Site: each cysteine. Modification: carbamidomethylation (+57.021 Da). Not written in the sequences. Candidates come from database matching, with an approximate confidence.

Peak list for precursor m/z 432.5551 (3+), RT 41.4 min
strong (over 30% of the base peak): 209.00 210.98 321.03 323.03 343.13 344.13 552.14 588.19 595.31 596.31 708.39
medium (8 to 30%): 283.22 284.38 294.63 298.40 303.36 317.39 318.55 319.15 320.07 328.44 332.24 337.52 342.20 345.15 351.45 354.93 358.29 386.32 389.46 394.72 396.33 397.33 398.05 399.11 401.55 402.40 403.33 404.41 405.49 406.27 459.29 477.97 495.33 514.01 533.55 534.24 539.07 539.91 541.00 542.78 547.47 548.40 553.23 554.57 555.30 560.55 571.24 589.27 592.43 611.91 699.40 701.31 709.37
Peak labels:
mz,ion
595.31,y5
298.40,y5^2
708.39,y6 +L
354.93,y6^2
459.29,b4
588.19,b5 +E
294.63,b5^2
701.31,b6 +L
351.45,b6^2
589.27,b5 M+1
596.31,y5 M+1
709.37,y6 M+1
Suggested sequence: KSNEELYDGLK
Confidence in the match: 90%
Chemical formula: C56H90N14O21
Theoretical neutral mass: 1294.6405 Da
Error: +2.3 ppm
Matched intensity: 28%
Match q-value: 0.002
From protein: GCS light chain (Gclm, Q9VCW6)
Precursor neutral mass: 1294.643 Da
Residues the ladder does not order: K1-E4, Y7-K11

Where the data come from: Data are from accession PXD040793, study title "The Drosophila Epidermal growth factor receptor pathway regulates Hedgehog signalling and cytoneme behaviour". Sampled organism(s): Drosophila melanogaster. Sample details: material: whole larvae; genotype: act-Gal4, Gal80ts > UAS-Ihog-RFP; treatment: RFP-Trap pull-down of Ihog-RFP; time: 18 h transgene expression; extract: RFP-Trap immunoprecipitate. Digested with trypsin. The spectra come from LTQ Orbitrap Velos, and fragmentation was by CID. Fragment masses are of low resolution, good to about 0.5 m/z.